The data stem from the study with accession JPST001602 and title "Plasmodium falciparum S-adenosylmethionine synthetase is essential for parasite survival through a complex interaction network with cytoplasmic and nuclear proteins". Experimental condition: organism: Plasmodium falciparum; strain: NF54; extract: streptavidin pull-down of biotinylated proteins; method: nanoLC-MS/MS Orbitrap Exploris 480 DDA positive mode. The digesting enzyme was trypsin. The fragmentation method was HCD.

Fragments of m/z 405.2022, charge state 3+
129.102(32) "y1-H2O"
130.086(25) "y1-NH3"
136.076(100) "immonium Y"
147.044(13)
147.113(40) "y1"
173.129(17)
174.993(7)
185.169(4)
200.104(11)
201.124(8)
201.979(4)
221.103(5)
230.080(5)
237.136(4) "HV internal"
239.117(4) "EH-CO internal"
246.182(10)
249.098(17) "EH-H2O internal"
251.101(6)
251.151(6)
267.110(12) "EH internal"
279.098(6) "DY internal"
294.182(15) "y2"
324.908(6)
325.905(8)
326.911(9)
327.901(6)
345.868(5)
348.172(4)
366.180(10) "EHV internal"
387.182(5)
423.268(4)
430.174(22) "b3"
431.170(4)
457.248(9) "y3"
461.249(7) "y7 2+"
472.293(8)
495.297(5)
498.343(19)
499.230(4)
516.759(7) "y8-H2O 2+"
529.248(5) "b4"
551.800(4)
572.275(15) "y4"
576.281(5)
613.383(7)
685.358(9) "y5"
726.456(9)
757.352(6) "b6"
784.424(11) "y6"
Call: YEHVLDYFK
Posterior probability: 99%
Next best: none
Modifications: none | Theoretical neutral mass: 1212.5815 Da | Precursor error: +2.7 ppm | Cleavages seen: 7 of 8 | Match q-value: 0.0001 | Neutral mass: 1212.585 Da